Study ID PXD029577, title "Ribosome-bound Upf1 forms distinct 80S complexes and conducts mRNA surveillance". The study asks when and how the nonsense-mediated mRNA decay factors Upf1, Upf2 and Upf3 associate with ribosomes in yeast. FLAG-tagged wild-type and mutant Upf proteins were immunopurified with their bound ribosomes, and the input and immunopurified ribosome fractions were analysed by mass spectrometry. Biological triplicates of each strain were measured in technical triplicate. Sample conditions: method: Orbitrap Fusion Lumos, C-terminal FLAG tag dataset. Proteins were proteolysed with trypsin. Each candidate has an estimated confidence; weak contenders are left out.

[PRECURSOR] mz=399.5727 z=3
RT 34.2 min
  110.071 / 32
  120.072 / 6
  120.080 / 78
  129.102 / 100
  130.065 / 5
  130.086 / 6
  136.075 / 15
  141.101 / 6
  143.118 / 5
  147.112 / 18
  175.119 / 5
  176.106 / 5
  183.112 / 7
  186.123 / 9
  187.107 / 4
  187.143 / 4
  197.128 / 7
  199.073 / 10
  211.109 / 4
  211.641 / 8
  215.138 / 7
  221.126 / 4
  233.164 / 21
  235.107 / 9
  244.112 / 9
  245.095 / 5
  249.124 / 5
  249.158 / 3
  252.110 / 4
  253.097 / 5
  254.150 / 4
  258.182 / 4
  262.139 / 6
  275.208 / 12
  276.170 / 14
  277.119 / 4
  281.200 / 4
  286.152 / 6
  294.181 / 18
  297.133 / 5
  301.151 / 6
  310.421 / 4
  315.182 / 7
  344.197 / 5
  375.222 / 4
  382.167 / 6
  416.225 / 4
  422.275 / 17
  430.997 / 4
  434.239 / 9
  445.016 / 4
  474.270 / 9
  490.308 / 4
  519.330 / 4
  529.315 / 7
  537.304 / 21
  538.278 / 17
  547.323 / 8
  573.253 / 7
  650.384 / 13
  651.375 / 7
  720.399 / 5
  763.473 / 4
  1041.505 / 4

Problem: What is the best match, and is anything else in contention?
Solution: {"GKFTLLDFKK": "99%"}

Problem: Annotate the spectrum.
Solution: 120.080 -> imm(F), 129.102 -> y1-H2O+, 130.086 -> y1-NH3+, 147.112 -> y1+, 186.123 -> b2+, 211.641 -> y3++, 258.182 -> y2-NH3+, 275.208 -> y2+, 315.182 -> b3-H2O+, 416.225 -> b4-H2O+, 422.275 -> y3+, 434.239 -> b4+, 519.330 -> a5+, 529.315 -> b5-H2O+, 537.304 -> y4+, 547.323 -> b5+, 650.384 -> y5+, 763.473 -> y6+

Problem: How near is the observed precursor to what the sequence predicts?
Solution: From the calculated m/z, 399.5728, an error of -0.2 ppm follows.

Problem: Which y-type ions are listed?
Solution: y1, y2, y3, y4, y5 and y6.

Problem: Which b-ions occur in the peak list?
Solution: b2, b4 and b5.

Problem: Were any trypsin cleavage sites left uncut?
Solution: 2, C-terminal to K2 and K9.